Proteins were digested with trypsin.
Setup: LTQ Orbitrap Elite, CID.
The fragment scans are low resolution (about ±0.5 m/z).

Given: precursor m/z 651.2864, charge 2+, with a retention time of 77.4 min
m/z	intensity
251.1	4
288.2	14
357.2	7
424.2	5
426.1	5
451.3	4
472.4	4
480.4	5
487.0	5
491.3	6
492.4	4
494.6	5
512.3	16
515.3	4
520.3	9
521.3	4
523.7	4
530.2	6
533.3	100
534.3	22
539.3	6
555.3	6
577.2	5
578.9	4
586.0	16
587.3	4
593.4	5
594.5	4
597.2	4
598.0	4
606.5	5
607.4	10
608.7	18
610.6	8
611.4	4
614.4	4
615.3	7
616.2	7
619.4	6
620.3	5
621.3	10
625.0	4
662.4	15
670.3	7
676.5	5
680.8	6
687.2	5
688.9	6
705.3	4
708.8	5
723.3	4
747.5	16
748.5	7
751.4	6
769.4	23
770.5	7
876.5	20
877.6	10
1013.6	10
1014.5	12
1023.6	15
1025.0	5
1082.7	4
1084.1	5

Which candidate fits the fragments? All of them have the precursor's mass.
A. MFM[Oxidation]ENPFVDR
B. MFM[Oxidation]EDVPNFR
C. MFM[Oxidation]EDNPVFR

B, peptide MFM[Oxidation]EDVPNFR.

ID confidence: 0.99
Explained peaks: 512.3 = y8++; 515.3 = y4-H2O; 533.3 = y4; 534.3 = y4 iso1; 555.3 = b4; 586.0 = y9++; 614.4 = y5-H2O; 670.3 = b5; 747.5 = y6; 748.5 = y6 iso1; 751.4 = b6-H2O; 769.4 = b6; 770.5 = b6 iso1; 876.5 = y7; 877.6 = y7 iso1; 1023.6 = y8